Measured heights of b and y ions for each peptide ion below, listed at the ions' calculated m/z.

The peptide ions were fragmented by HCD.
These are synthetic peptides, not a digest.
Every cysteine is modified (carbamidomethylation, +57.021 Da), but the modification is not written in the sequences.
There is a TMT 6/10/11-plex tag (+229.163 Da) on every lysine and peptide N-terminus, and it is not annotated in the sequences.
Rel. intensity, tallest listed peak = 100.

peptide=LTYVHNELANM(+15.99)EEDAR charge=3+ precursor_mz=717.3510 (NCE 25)
<pre>
175.119 Th, 5 [y1]
246.156 Th, 50 [y2]
343.254 Th, 3 [b1]
361.183 Th, 4 [y3]
422.250 Th, 37 [b5++]
440.677 Th, 1 [y7++]
444.302 Th, 2 [b2]
479.271 Th, 46 [b6++]
490.226 Th, 5 [y4]
543.793 Th, 100 [b7++]
600.335 Th, 48 [b8++]
607.365 Th, 13 [b3]
619.268 Th, 7 [y5]
635.853 Th, 29 [b9++]
654.280 Th, 3 [y11++]
692.875 Th, 13 [b10++]
706.434 Th, 50 [b4]
722.810 Th, 13 [y12++]
766.392 Th, 5 [b11++]
830.914 Th, 5 [b12++]
843.493 Th, 13 [b5]
880.346 Th, 22 [y7]
895.435 Th, 3 [b13++]
951.384 Th, 33 [y8]
952.949 Th, 27 [b14++]
957.536 Th, 2 [b6]
988.467 Th, 2 [b15++]
1064.468 Th, 18 [y9]
1086.578 Th, 2 [b7]
1193.510 Th, 9 [y10]
1199.662 Th, 2 [b8]
1270.699 Th, 2 [b9]
1307.553 Th, 14 [y11]
</pre>

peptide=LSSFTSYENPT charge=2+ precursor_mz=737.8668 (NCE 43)
<pre>
217.118 Th, 100 [y2]
331.161 Th, 1 [y3]
343.254 Th, 33 [b1]
430.286 Th, 23 [b2]
517.318 Th, 44 [b3]
664.387 Th, 31 [b4]
765.434 Th, 27 [b5]
852.466 Th, 27 [b6]
1015.530 Th, 6 [b7]
1144.572 Th, 5 [b8]
</pre>

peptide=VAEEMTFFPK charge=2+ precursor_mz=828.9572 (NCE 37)
<pre>
329.239 Th, 28 [b1]
376.276 Th, 17 [y1]
400.276 Th, 17 [b2]
473.328 Th, 100 [y2]
529.318 Th, 22 [b3]
620.397 Th, 21 [y3]
658.361 Th, 32 [b4]
767.465 Th, 11 [y4]
789.401 Th, 22 [b5]
868.513 Th, 9 [y5]
890.449 Th, 29 [b6]
999.553 Th, 7 [y6]
1037.517 Th, 25 [b7]
1128.596 Th, 6 [y7]
1184.586 Th, 19 [b8]
1257.639 Th, 3 [y8]
1328.676 Th, 8 [y9]
</pre>

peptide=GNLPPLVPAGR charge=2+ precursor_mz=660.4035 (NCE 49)
<pre>
175.119 Th, 28 [y1]
232.140 Th, 6 [y2]
287.192 Th, 34 [b1]
303.178 Th, 3 [y3]
400.230 Th, 42 [y4]
401.235 Th, 100 [b2]
499.299 Th, 7 [y5]
514.319 Th, 82 [b3]
611.371 Th, 9 [b4]
612.383 Th, 4 [y6]
709.436 Th, 10 [y7]
806.488 Th, 16 [y8]
821.508 Th, 5 [b6]
919.572 Th, 2 [y9]
</pre>

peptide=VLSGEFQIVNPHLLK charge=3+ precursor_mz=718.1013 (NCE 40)
<pre>
329.239 Th, 20 [b1]
370.255 Th, 15 [y4++]
376.276 Th, 41 [y1]
418.781 Th, 6 [y5++]
442.323 Th, 16 [b2]
489.360 Th, 59 [y2]
529.355 Th, 13 [b3]
586.376 Th, 12 [b4]
602.444 Th, 56 [y3]
715.419 Th, 100 [b5]
739.503 Th, 19 [y4]
836.556 Th, 26 [y5]
862.487 Th, 37 [b6]
950.598 Th, 4 [y6]
990.546 Th, 59 [b7]
1049.667 Th, 4 [y7]
1103.630 Th, 12 [b8]
1202.698 Th, 5 [b9]
1316.741 Th, 4 [b10]
</pre>

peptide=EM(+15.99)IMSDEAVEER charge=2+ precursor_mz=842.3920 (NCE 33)
<pre>
175.119 Th, 76 [y1]
304.162 Th, 100 [y2]
359.213 Th, 61 [b1]
433.204 Th, 8 [y3]
506.248 Th, 13 [b2]
532.273 Th, 4 [y4]
603.310 Th, 31 [y5]
619.332 Th, 12 [b3]
732.352 Th, 69 [y6]
750.373 Th, 7 [b4]
837.405 Th, 6 [b5]
847.379 Th, 8 [y7]
934.411 Th, 17 [y8]
952.432 Th, 16 [b6]
1065.452 Th, 19 [y9]
1081.474 Th, 8 [b7]
1152.511 Th, 9 [b8]
1178.536 Th, 11 [y10]
1380.622 Th, 4 [b10]
</pre>

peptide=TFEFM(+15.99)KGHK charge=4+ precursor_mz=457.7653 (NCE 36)
<pre>
257.171 Th, 33 [y2++]
285.682 Th, 13 [y3++]
309.876 Th, 7 [y4+++]
331.218 Th, 25 [b1]
358.888 Th, 2 [y5+++]
376.276 Th, 87 [y1]
407.911 Th, 4 [y6+++]
464.311 Th, 48 [y4++]
478.286 Th, 51 [b2]
484.928 Th, 1 [b8+++]
499.948 Th, 1 [y8+++]
513.335 Th, 29 [y2]
537.828 Th, 7 [y5++]
570.356 Th, 32 [y3]
607.329 Th, 100 [b3]
611.363 Th, 6 [y6++]
629.849 Th, 4 [b6++]
658.360 Th, 6 [b7++]
675.884 Th, 1 [y7++]
754.397 Th, 30 [b4]
</pre>

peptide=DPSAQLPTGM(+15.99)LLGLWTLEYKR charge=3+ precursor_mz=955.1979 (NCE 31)
<pre>
175.119 Th, 14 [y1]
345.197 Th, 95 [b1]
348.224 Th, 17 [y3++]
469.287 Th, 5 [y5++]
519.811 Th, 6 [y6++]
529.282 Th, 6 [b3]
600.319 Th, 14 [b4]
612.851 Th, 11 [y7++]
669.393 Th, 5 [y8++]
695.440 Th, 4 [y3]
697.903 Th, 8 [y9++]
728.378 Th, 39 [b5]
754.445 Th, 6 [y10++]
810.987 Th, 5 [y11++]
824.483 Th, 11 [y4]
841.462 Th, 100 [b6]
1012.066 Th, 31 [y15++]
1038.615 Th, 23 [y6]
1068.608 Th, 6 [y16++]
1168.156 Th, 5 [y18++]
1224.694 Th, 25 [y7]
1243.619 Th, 7 [b10]
1260.198 Th, 31 [y20++]
1394.799 Th, 27 [y9]
1507.883 Th, 10 [y10]
</pre>

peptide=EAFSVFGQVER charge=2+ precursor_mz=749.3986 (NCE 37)
<pre>
175.119 Th, 76 [y1]
304.162 Th, 8 [y2]
359.213 Th, 68 [b1]
368.193 Th, 3 [y6++]
403.230 Th, 8 [y3]
430.250 Th, 46 [b2]
531.289 Th, 5 [y4]
577.318 Th, 37 [b3]
588.310 Th, 18 [y5]
664.350 Th, 77 [b4]
763.419 Th, 100 [b5]
834.447 Th, 18 [y7]
910.487 Th, 32 [b6]
921.479 Th, 39 [y8]
967.509 Th, 34 [b7]
1068.547 Th, 38 [y9]
1095.567 Th, 35 [b8]
1139.584 Th, 69 [y10]
1194.636 Th, 9 [b9]
1323.678 Th, 22 [b10]
</pre>

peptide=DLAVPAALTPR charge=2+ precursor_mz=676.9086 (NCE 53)
<pre>
175.119 Th, 23 [y1]
272.172 Th, 21 [y2]
345.197 Th, 100 [b1]
458.281 Th, 48 [b2]
529.318 Th, 64 [b3]
557.341 Th, 1 [y5]
628.387 Th, 32 [b4]
725.440 Th, 4 [b5]
796.477 Th, 3 [b6]
</pre>

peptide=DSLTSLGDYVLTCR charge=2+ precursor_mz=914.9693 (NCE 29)
<pre>
175.119 Th, 11 [y1]
335.150 Th, 4 [y2]
345.197 Th, 38 [b1]
432.229 Th, 14 [b2]
436.197 Th, 5 [y3]
545.313 Th, 30 [b3]
549.281 Th, 5 [y4]
646.361 Th, 18 [b4]
733.393 Th, 16 [b5]
811.413 Th, 100 [y6]
846.477 Th, 21 [b6]
903.498 Th, 5 [b7]
926.440 Th, 6 [y7]
983.461 Th, 26 [y8]
1018.525 Th, 87 [b8]
1096.546 Th, 11 [y9]
1181.589 Th, 12 [b9]
1183.578 Th, 22 [y10]
1280.657 Th, 23 [b10]
1284.625 Th, 32 [y11]
1393.741 Th, 18 [b11]
1397.709 Th, 6 [y12]
1484.741 Th, 32 [y13]
</pre>

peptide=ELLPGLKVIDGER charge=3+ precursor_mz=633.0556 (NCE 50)
<pre>
175.119 Th, 71 [y1]
304.162 Th, 2 [y2]
359.213 Th, 100 [b1]
361.183 Th, 85 [y3]
472.297 Th, 59 [b2]
476.210 Th, 4 [y4]
585.381 Th, 29 [b3]
589.294 Th, 4 [y5]
605.402 Th, 3 [b7++]
656.893 Th, 1 [y10++]
682.434 Th, 2 [b4]
688.362 Th, 4 [y6]
739.455 Th, 8 [b5]
852.539 Th, 3 [b6]
1312.779 Th, 2 [y10]
</pre>

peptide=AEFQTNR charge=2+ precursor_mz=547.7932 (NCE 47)
<pre>
175.119 Th, 97 [y1]
289.162 Th, 13 [y2]
301.207 Th, 29 [b1]
390.210 Th, 10 [y3]
430.250 Th, 100 [b2]
577.318 Th, 50 [b3]
665.337 Th, 22 [y5]
705.377 Th, 28 [b4]
794.379 Th, 8 [y6]
</pre>